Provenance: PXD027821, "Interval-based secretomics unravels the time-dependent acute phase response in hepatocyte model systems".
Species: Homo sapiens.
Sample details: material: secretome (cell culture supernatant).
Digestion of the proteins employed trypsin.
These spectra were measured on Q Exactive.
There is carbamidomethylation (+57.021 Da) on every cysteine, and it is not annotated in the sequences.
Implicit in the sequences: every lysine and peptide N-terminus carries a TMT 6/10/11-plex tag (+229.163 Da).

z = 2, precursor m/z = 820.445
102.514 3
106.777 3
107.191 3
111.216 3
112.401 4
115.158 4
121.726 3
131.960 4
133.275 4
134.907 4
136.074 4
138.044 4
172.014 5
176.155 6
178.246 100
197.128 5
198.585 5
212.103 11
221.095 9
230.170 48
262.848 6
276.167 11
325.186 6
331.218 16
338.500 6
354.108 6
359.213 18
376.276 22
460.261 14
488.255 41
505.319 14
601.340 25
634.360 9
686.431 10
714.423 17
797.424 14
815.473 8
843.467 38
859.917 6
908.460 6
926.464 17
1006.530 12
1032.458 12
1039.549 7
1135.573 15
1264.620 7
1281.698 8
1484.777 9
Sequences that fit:
1) EELLEYEEK: 99%
PTMs: only the fixed ones
Chemical formula: C68[13C]8H120N12[15N]2O25
Calculated monoisotopic mass: 1638.8758 Da
Cleavages seen: 8 of 8
Taxon: Homo sapiens
Order taken from the database: none
Peak annotations:
- Imm-Y, 136.074
- whole tag, 230.170
- a1, 331.218
- b1, 359.213
- y1, 376.276
- a2, 460.261
- b2, 488.255
- y2, 505.319
- b3, 601.340
- y3, 634.360
- a4, 686.431
- b4, 714.423
- y4, 797.424
- a5, 815.473
- b5, 843.467
- y5-18, 908.460
- y5, 926.464
- b6, 1006.530
- y6, 1039.549
- b7, 1135.573
- b8, 1264.620